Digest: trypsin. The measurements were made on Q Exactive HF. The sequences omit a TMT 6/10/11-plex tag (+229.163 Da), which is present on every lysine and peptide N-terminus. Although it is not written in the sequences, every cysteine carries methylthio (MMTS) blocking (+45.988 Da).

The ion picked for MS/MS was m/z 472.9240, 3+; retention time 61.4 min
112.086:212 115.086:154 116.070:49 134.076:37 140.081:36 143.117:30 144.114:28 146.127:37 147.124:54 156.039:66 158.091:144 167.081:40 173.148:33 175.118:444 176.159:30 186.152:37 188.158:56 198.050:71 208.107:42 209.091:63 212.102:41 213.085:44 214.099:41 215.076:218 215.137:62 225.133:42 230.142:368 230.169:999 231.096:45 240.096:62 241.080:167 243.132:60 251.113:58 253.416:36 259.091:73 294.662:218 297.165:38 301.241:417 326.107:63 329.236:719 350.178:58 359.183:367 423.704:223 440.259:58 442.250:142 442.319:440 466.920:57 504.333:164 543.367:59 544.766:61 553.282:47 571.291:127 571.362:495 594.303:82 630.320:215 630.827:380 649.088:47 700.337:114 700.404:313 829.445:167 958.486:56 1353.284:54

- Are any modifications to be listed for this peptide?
  No.

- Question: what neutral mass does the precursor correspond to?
  By the relation M = (m/z − 1.00728) × 3, M is 1415.750 Da.

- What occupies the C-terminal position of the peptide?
  R (arginine).

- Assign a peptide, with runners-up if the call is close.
  VLEEEEQRR [high, 99%]

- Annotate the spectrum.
  230.169 -> tag ion, 329.236 -> b1, 571.362 -> b3, 175.118 -> y1, 442.319 -> b2, 301.241 -> a1, 230.142 -> y3^2, 359.183 -> y5^2, 700.404 -> b4, 423.704 -> y6^2, 294.662 -> y4^2, 112.086 -> R-17 immonium, 241.080 -> int(EE-18), 829.445 -> b5, 158.091 -> y1-17, 442.250 -> y3-17, 571.291 -> y4-17, 700.337 -> y5-17, 259.091 -> int(EE), 215.137 -> int(LE-28), 544.766 -> y8^2, 243.132 -> int(LE), 543.367 -> a3, 350.178 -> y5-18^2, 466.920 -> precursor-18^3, 958.486 -> b6, 231.096 -> int(EE-28)